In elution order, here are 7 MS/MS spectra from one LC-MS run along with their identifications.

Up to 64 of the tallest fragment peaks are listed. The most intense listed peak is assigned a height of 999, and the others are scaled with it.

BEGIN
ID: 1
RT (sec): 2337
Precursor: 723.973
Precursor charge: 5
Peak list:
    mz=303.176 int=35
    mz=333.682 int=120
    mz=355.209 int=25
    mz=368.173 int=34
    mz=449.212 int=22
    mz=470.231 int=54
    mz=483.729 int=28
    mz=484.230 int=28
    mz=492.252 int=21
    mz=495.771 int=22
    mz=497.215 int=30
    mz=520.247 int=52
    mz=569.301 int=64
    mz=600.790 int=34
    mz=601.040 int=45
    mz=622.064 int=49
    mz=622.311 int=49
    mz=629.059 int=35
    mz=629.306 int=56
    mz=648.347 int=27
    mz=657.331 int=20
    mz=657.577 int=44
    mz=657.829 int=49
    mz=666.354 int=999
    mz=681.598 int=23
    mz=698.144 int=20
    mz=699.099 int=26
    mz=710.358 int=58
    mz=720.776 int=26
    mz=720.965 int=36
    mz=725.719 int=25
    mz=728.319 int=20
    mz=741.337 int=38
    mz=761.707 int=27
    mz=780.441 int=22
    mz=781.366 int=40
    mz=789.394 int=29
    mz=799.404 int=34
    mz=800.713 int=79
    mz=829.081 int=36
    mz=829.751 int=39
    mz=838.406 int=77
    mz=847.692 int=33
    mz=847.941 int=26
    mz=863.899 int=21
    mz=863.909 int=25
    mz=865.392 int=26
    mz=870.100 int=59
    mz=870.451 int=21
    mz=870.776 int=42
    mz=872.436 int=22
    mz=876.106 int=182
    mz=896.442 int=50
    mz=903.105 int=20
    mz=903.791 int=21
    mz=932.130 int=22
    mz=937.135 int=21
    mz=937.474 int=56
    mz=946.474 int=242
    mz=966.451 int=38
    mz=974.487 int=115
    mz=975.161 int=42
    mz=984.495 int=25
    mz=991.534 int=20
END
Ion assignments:
y3 +HAK	355.209
y4 +D	470.231
y5 +V	569.301
y6 +P	666.354
y6(2+)	333.682
y9(2+) +PNI	495.771
b3 +MVH	368.173
b4 +E	497.215
b6 +MI	741.337
b21(3+)	800.713
b22(3+) +I	838.406
b23(3+) +L	876.106
b25(3+) +PN	946.474
y6-18	648.347
int(PVDH)	449.212
int(PVDHA)	520.247
Shortlist:
#1 MVHEMIDEFGKDKYVVNLGHGILPNIPVDHAK (90%)
Elemental formula: C163H255N43O46S2

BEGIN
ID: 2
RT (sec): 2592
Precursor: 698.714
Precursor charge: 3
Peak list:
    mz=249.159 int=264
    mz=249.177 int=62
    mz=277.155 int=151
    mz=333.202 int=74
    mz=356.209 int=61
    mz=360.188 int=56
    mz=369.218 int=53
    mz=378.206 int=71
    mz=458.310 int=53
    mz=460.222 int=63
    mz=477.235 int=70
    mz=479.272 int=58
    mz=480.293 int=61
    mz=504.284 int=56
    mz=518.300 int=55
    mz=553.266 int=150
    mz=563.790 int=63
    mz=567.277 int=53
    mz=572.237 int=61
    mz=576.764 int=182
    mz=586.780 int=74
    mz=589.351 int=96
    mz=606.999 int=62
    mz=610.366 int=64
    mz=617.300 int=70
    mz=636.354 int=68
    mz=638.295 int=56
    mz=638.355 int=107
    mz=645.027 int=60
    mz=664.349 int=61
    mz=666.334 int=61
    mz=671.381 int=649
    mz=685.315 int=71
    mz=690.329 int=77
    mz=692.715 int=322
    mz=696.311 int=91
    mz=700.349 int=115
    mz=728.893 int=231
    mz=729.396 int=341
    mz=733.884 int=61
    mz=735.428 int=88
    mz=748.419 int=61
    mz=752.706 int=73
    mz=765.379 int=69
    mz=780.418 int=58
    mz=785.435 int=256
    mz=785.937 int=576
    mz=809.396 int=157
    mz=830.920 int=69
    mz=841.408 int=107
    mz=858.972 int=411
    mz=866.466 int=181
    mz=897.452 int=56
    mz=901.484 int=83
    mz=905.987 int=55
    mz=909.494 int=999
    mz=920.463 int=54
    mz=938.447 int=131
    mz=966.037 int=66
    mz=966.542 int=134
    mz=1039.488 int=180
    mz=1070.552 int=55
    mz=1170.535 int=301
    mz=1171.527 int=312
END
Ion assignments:
y5	589.351
y8(2+) +KLE	480.293
y12(2+)	671.381
y13(2+) +D	728.893
y14(2+) +L	785.435
y15(2+) +F	858.972
y16(2+) +T	909.494
y17(2+) +L	966.037
b2 +YL	277.155
b3 +T	378.206
b5 +FL	638.355
b15(2+)	866.466
b3-18	360.188
a2	249.159
prec-18(3+)	692.715
int(TFLD)	477.235
y13(2+)+i	729.396
y17(2+)+i	966.542
Shortlist:
#1 YLTFLDPDGLKLELIESK (99%)
Elemental formula: C98H156N20O30
Another precursor seems to contribute: NIMTELESEFGK/2 at m/z 699.33, with b4 460.222, y5 567.277, y7 809.396, y8 938.447, y9 1039.488, y10 1170.535

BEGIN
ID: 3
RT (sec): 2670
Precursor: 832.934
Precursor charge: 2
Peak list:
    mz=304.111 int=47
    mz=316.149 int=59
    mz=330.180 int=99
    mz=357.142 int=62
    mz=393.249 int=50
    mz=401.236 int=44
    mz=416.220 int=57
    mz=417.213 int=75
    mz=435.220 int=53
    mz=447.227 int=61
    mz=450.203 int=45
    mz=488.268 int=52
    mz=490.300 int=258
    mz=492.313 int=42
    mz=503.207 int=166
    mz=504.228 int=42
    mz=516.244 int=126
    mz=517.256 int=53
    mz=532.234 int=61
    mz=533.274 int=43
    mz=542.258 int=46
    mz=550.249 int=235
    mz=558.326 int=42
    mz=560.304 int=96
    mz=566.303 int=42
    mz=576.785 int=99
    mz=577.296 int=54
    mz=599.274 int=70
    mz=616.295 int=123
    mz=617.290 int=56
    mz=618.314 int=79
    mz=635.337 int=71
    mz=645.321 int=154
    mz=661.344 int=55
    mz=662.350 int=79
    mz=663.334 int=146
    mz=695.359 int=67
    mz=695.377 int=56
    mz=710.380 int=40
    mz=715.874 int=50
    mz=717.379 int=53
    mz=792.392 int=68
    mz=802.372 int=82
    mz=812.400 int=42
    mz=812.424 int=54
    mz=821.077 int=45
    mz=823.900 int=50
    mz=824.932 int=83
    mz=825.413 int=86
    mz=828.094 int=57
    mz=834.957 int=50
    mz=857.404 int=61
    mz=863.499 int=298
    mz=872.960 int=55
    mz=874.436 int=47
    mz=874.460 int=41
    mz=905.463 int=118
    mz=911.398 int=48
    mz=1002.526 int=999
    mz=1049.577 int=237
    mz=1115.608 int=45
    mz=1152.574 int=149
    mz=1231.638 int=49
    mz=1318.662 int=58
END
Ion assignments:
y3 +FVK	393.249
y4 +P	490.300
y7 +PYI	863.499
y8 +W	1049.577
b3 +DST	304.111
b5 +AQ	503.207
b6 +I	616.295
b7 +W	802.372
b4-18	357.142
Shortlist:
#1 DSTAQIWPYIPFVK (90%)
Elemental formula: C81H117N17O21

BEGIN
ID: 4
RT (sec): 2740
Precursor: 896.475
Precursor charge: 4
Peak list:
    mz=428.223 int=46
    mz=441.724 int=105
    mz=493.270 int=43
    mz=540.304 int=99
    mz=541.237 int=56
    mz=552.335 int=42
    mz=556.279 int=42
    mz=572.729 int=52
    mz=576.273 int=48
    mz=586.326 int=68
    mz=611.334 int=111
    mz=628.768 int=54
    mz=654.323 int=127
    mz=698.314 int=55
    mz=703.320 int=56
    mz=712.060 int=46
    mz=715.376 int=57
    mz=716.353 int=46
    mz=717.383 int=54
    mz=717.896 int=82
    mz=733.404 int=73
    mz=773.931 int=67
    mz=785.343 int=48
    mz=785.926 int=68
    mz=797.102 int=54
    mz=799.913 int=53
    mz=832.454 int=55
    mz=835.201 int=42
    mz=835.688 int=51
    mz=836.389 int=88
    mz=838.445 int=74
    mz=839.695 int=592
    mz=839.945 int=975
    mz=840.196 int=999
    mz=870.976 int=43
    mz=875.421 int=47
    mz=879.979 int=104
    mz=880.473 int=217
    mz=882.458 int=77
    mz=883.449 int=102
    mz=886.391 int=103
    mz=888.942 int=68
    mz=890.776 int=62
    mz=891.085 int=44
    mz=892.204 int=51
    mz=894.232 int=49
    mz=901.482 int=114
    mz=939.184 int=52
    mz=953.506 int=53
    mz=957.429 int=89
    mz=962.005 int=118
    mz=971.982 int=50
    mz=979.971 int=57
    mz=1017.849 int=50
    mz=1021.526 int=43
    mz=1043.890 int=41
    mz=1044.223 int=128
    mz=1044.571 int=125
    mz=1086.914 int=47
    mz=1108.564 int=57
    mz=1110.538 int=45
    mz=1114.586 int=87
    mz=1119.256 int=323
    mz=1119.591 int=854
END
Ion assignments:
y8	882.458
y8(2+)	441.724
y10 +ID	1110.538
y13(2+) +PLI	717.383
y14(2+) +L	773.931
y16(2+) +PD	879.979
y17(2+) +F	953.506
y21(3+)	797.102
y24(3+) +AIE	901.482
y25(3+) +I	939.184
y27(3+) +WQ	1043.890
y28(3+) +E	1086.914
y29(3+) +P	1119.256
y29(4+)	839.695
y16-18(2+)	870.976
y29(4+)+i	839.945
y29(4+)+2i	840.196
y16(2+)+i	880.473
y27(3+)+i	1044.223
y29(3+)+i	1119.591
Shortlist:
#1 NIPEWQIAIELQNKFPDLPLIIDPSHITGDR (90%)
Elemental formula: C164H256N42O48

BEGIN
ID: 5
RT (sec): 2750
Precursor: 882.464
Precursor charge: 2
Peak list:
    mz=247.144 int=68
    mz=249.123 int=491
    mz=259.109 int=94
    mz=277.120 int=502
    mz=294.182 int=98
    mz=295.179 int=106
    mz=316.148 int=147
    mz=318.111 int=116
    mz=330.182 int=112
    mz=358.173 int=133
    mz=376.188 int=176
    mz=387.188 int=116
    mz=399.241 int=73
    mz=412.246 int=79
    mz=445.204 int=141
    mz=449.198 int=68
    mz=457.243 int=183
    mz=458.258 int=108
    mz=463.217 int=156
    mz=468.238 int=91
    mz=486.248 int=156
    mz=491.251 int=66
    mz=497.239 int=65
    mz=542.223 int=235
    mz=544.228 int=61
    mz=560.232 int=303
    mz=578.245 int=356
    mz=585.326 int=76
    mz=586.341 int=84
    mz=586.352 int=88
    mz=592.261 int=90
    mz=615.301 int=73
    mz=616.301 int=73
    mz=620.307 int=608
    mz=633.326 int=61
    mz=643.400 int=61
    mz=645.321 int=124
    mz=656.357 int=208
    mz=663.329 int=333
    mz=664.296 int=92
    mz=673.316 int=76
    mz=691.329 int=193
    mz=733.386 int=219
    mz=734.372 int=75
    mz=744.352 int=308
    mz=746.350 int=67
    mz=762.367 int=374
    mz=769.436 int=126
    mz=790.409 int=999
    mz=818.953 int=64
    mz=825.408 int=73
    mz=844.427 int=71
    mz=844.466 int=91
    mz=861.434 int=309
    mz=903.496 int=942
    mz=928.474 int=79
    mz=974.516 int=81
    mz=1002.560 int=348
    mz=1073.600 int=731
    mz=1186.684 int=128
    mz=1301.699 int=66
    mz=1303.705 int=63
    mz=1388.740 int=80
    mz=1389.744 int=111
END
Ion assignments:
y2 +FK	294.182
y3 +Y	457.243
y4 +Y	620.307
y5 +I	733.386
y6 +G	790.409
y7 +I	903.496
y8 +V	1002.560
y9 +A	1073.600
y10 +L	1186.684
y11 +D	1301.699
y12 +S	1388.740
b2 +EF	277.120
b3 +V	376.188
b4 +S	463.217
b5 +D	578.245
b6 +L	691.329
b7 +A	762.367
b8 +V	861.434
b9 +I	974.516
y10-17(2+)	585.326
b2-18	259.109
b3-18	358.173
b4-18	445.204
b5-18	560.232
b6-18	673.316
b7-18	744.352
a2	249.123
a6	663.329
a7	734.372
int(FV)	247.144
int(SDL)	316.148
int(SDLA)	387.188
int(FVSD)	449.198
int(GIYY)	497.239
y12+i	1389.744
Shortlist:
#1 EFVSDLAVIGIYYFK (99%)
Elemental formula: C87H126N16O23

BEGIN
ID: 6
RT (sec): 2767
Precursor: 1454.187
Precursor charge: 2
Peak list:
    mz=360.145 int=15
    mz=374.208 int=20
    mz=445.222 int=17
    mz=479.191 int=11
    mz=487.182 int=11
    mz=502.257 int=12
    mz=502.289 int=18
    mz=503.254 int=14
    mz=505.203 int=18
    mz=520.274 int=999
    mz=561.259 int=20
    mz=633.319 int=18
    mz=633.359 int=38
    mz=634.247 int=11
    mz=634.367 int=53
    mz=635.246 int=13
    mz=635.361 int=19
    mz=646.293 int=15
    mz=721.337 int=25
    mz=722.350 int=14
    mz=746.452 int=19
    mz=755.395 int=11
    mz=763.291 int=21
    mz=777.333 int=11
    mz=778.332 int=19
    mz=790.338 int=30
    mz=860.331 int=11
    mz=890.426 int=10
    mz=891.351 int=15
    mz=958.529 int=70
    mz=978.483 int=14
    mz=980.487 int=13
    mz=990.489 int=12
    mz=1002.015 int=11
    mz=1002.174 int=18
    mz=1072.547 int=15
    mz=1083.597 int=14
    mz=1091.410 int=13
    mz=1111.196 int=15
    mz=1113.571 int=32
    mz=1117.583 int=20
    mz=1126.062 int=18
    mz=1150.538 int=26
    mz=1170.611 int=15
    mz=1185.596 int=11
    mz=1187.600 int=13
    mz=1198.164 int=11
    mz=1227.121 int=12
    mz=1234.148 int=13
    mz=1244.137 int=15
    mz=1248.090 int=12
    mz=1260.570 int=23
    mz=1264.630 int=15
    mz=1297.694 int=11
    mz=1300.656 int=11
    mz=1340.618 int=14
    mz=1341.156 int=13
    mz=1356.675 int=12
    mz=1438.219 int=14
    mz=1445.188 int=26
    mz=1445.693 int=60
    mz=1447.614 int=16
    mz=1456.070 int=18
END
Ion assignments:
y4	520.274
y5 +I	633.359
y6 +L	746.452
y8 +PD	958.529
y9 +N	1072.547
y10 +D	1187.600
y11 +L	1300.656
b4	505.203
b5 +E	634.247
b6 +E	763.291
b7 +Q	891.351
y4-18	502.257
y4-17	503.254
prec-18(2+)	1445.188
prec-17(2+)	1445.693
Shortlist:
#1 NDQFEEQNFLNEVLDNPDLIPEFK (90%)
Elemental formula: C130H191N31O45

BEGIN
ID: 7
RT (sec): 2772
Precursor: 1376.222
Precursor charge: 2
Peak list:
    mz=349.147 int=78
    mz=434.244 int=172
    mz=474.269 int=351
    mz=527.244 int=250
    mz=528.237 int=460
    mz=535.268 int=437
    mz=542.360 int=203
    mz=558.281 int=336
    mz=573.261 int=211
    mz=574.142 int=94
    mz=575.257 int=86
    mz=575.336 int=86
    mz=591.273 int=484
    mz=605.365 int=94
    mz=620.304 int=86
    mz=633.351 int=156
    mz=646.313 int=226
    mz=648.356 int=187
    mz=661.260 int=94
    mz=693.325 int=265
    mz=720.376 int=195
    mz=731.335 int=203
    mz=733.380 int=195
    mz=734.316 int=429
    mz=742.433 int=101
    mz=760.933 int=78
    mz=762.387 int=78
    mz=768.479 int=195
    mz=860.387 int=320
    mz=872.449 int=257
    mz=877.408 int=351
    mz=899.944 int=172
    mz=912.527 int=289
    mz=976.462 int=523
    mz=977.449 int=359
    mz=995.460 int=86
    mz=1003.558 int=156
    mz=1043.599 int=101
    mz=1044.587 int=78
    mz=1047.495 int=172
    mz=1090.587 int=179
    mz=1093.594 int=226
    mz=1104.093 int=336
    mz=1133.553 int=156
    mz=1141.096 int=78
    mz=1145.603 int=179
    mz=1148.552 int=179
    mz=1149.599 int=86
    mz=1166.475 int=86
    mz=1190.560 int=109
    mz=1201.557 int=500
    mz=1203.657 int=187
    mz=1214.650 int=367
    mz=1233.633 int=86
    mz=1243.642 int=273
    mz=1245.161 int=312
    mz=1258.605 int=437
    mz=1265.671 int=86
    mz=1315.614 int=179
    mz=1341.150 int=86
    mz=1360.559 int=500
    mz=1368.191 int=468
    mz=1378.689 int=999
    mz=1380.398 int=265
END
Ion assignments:
y5	535.268
y6 +I	648.356
y9 +LEL	1003.558
y10 +S	1090.587
y11 +I	1203.657
y22(2+)	1145.603
b3 +FSN	349.147
b5 +LE	591.273
b8 +TGQ	877.408
b9 +V	976.462
b10 +A	1047.495
b11 +T	1148.552
b5-18	573.261
b7-18	731.335
b8-17	860.387
b12-18	1243.642
Shortlist:
#1 FSNLETGQVATIDATISLELITEASK (90%)
Elemental formula: C120H199N29O44

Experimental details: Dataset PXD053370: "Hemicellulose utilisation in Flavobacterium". Species: Flavobacterium sp. F52. Conditions of this sample: material: whole cells; medium: minimal A medium with glucose. Proteolysis was carried out with trypsin. Mass spectrometer used: Orbitrap Fusion.